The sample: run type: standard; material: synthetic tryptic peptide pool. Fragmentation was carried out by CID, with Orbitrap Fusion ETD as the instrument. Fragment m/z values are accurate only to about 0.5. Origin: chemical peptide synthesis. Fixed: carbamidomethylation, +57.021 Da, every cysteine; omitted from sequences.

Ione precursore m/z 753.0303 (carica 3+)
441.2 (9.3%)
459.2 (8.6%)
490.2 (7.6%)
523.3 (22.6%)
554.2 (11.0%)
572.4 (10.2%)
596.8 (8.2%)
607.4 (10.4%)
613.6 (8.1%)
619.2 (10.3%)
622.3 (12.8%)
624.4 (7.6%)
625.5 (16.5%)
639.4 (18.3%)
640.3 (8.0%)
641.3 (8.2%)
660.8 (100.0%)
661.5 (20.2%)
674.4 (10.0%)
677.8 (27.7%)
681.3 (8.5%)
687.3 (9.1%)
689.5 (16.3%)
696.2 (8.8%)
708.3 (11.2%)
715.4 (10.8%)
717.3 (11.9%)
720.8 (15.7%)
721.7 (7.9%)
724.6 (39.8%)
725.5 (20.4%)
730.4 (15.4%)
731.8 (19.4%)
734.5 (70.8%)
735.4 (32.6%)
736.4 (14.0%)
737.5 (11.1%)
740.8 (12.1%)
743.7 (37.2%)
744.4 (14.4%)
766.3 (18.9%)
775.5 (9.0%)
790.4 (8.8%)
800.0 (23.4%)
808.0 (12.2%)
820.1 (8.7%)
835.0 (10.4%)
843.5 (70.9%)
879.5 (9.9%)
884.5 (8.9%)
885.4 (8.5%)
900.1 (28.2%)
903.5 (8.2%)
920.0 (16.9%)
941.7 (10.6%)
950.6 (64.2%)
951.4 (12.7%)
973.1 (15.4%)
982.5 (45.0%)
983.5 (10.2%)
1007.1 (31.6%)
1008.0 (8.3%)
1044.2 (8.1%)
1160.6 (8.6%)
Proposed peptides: {"DEITLSMLKSM[Oxidation]LLM[Oxidation]EAEDR": 0.99}
Formula: C93H161N23O35S3 | Calculated mass: 2256.0688 Da | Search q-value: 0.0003 | Order not shown by the fragments: D1-E2, K9-L12, E17-R19
Marked peaks: y14++ 843.5, y12++ 734.5, y16++ 950.6, y17++ 1007.1, y15++ 900.1, y11++ 677.8, y13++ 800.0, y6 766.3, b16++ 920.0, b5-H2O 554.2, y5 619.2, b5 572.4, y7 879.5, b4-H2O 441.2, b15++ 884.5, b7 790.4, b14++ 820.1, b4 459.2, b8 903.5, b6-H2O 641.3, b11-H2O++ 624.4, y4 490.2